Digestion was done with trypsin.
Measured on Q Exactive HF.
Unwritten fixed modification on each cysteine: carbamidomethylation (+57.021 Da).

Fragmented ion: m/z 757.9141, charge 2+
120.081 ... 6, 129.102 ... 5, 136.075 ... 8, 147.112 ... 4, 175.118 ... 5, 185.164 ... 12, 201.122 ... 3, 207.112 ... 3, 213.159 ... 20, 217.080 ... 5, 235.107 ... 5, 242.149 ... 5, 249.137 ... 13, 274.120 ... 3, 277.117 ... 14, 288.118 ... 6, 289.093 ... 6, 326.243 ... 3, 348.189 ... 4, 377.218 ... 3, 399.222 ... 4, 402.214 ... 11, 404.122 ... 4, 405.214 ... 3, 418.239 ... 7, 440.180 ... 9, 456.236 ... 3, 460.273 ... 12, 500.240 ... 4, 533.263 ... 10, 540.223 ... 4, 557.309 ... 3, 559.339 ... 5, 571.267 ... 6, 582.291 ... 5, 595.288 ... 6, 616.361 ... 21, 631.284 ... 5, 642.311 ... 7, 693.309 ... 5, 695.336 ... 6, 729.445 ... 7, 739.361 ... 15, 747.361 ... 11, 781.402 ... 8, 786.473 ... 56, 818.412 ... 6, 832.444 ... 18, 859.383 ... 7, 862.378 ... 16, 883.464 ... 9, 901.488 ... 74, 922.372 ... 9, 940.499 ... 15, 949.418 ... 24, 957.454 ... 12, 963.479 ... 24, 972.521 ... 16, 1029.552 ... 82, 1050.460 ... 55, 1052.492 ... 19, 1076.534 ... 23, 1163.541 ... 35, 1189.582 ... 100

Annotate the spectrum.
y1 147.112
y4 460.273
y5 559.339
y6 616.361
y7 729.445
y8 786.473
y9 901.488
y10 972.521
y11 1029.552
y12 1189.582
y12^2 595.288
b2 213.159
b3 326.243
y1-H2O 129.102
y2-NH3 201.122
a2 185.164
int IC 274.120
int CGA 289.093
int LGVE 399.222
int CGAN(deam) 404.122

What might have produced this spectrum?
VLICGAN(deam)GLGVEIAK - firm

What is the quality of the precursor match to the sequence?
The m/z calculates to 757.9160, so the error is -2.5 ppm.

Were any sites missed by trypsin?
The peptide contains none.

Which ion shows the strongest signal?
The annotation at m/z 1189.582 is y12, which stands for the last 12 residues (CGANGLGVEIAK), charge 1+.